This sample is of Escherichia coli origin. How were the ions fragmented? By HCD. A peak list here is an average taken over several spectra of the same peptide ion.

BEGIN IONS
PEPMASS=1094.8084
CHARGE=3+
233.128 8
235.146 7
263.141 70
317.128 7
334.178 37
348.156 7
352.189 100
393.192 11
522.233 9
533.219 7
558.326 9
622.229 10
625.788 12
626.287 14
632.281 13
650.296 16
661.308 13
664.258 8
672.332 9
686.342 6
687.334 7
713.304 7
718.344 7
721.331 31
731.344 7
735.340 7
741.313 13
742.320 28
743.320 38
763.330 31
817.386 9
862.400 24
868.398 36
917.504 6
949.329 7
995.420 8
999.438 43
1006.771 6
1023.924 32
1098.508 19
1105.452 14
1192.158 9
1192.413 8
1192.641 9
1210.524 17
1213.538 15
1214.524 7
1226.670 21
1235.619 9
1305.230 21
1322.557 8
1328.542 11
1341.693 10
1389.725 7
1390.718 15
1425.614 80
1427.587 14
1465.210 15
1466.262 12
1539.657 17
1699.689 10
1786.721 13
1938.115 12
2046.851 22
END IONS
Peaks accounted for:
393.192,y3 +SMR
522.233,y4 +E
650.296,y5 +Q
721.331,y6 +A
868.398,y7 +F
999.438,y8 +M
1098.508,y9 +V
1213.538,y10 +D
1328.542,y11 +D
1425.614,y12 +P
713.304,y12^2
317.128,b3 +VGC[Carbamidomethyl]
632.281,b6 +MLA
763.330,b7 +M
862.400,b8 +V
735.340,a7
348.156,PYS internal
1214.524,y10 iso1
Top hit: VGC[Carbamidomethyl]MLAMVPLYPYSC[Carbamidomethyl]N[Deamidated]PDDVMFAQESMR
P(correct): 0.99
Mods: carbamidomethylation on C3, carbamidomethylation on C15 and deamidation on N16